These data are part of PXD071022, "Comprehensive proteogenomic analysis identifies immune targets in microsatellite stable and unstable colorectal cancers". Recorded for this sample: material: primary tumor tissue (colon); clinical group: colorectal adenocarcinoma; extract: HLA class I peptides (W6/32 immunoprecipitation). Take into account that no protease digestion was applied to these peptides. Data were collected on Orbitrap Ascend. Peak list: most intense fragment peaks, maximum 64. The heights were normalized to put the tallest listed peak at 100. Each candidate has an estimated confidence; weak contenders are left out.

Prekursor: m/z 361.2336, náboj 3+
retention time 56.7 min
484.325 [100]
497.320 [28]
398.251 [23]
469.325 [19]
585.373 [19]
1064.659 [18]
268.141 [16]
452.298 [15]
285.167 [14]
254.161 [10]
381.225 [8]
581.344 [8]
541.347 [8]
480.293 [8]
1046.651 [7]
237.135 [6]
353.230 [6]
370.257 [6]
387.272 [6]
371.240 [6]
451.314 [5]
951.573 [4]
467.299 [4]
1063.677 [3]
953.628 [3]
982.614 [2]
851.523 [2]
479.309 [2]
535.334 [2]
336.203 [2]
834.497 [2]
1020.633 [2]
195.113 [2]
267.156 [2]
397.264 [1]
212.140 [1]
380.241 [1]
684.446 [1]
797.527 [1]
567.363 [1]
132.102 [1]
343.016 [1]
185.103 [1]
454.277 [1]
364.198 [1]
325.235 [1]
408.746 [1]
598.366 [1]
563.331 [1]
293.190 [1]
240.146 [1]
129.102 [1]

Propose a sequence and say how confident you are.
{"QRLVTPRVL": "99%"}

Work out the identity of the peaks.
132.102 y1 | 254.161 internal PR | 267.156 b2-H2O | 268.141 b2-NH3 | 285.167 b2 | 293.190 y5^2 | 353.230 internal PRV | 370.257 a3 | 380.241 b3-H2O | 381.225 b3-NH3 | 387.272 y3 | 398.251 b3 | 454.277 internal VTPR | 467.299 y4-NH3 | 469.325 a4 | 479.309 b4-H2O | 480.293 b4-NH3 | 484.325 y4 | 497.320 b4 | 541.347 precursor^2 | 567.363 y5-H2O | 581.344 b5-NH3 | 585.373 y5 | 598.366 b5 | 684.446 y6 | 797.527 y7 | 834.497 b7-NH3 | 851.523 b7 | 953.628 y8